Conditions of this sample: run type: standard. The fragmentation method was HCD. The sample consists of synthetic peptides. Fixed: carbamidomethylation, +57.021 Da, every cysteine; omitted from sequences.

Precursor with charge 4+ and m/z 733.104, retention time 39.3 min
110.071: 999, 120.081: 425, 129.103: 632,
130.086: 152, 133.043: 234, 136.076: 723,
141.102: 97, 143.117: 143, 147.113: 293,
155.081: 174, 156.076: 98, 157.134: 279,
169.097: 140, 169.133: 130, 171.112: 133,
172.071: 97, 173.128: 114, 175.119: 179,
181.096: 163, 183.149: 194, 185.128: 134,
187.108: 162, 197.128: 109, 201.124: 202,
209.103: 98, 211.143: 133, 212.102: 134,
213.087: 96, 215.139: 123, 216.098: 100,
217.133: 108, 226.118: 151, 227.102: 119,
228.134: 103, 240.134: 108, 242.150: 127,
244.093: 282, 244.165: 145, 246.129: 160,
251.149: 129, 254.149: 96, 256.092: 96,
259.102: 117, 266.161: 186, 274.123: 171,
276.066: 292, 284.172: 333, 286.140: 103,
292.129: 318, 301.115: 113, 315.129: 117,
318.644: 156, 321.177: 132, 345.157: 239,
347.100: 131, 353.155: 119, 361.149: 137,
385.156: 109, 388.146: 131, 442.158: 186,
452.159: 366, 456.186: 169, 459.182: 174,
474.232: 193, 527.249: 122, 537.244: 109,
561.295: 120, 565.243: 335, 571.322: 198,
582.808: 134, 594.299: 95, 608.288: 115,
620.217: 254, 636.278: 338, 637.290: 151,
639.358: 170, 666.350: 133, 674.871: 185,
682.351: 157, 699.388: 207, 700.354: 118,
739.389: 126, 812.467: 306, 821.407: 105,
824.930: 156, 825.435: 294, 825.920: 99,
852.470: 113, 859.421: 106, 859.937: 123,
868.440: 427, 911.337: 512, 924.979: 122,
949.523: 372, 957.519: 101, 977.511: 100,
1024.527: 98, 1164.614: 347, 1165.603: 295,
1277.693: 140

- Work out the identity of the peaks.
  imm(H) 110.071; y1-18 129.103; y1-17 130.086; imm(C(cam)) 133.043; imm(Y) 136.076; internal-VA-28 143.117; y1 147.113; internal-LA-28 157.134; internal-VA 171.112; internal-GN 172.071; internal-IS-28 173.128; internal-LA 185.128; internal-IS 201.124; internal-SQ 216.098; internal-LQ 242.150; internal-NE 244.093; internal-HL 251.149; internal-SGN 259.102; y2-18 266.161; b2-18 274.123; internal-CD 276.066; y2 284.172; internal-DVA 286.140; b2 292.129; internal-GNE 301.115; internal-NEA 315.129; internal-CLA 345.157; internal-ACD 347.100; internal-SQH 353.155; internal-SGNE 388.146; b3 452.159; b4 565.243; y5 571.322; y10(2+) 582.808; a5 608.288; b5 636.278; y11(2+) 639.358; y12-17(2+) 666.350; y12(2+) 674.871; y6-17 682.351; y6 699.388; y13(2+) 739.389; y7 812.467; y15(2+) 824.930; y15(2+) 13C 825.435; y16-18(2+) 859.421; y16-17(2+) 859.937; y16(2+) 868.440; b7 911.337; y17(2+) 924.979; y8 949.523; y10 1164.614; y11 1277.693

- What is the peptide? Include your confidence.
  YQCLACDVAISGNEALSQHLQSSLHK
Reliability: confident, 99%
Close rivals: nothing close

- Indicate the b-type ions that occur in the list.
  b2, b3, b4, b5 and b7.

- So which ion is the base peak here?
  Peak m/z 110.071 -> imm(H): the immonium ion of histidine.

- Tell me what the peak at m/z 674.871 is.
  The identity of the m/z 674.871 peak is y12(2+): the last 12 residues (ALSQHLQSSLHK), charge 2+.

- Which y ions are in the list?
  y1, y2, y5, y6, y7, y8, y10, y11, y12, y13, y15, y16 and y17.